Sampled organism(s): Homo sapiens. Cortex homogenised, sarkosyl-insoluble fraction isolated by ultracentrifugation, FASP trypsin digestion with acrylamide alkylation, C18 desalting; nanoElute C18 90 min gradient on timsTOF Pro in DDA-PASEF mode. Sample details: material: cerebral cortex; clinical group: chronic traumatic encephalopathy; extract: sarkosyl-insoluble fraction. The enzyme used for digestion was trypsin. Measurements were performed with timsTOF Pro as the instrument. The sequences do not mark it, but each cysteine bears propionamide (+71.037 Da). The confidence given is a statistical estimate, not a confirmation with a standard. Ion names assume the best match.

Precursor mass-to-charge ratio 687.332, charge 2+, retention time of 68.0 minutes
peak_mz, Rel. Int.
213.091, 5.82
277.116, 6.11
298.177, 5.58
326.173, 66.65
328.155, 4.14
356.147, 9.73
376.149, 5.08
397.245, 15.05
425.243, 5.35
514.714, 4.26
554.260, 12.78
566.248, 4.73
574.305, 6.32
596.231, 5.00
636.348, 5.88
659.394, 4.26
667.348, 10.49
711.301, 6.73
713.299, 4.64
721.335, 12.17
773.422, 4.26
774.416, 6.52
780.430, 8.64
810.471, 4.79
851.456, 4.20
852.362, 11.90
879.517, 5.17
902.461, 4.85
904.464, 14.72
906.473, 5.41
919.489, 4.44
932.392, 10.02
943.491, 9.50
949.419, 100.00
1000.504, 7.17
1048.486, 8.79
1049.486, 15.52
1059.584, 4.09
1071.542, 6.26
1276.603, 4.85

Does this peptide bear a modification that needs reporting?
No, there is none to report.

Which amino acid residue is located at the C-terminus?
Arginine (R).

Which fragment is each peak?
721.335  y6
852.362  y7 +M
949.419  y8 +P
1048.486  y9 +V
1276.603  y11 +DL
213.091  b2 +PD
326.173  b3 +L
425.243  b4 +V
932.392  y8-NH3
298.177  a3
397.245  a4

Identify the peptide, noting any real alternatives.
1. PDLVPMGDWTSR, probability 99%

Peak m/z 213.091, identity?
For m/z 213.091, the assignment is b2: the first 2 residues (PD), charge 1+.

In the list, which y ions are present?
y6, y7, y8, y9 and y11.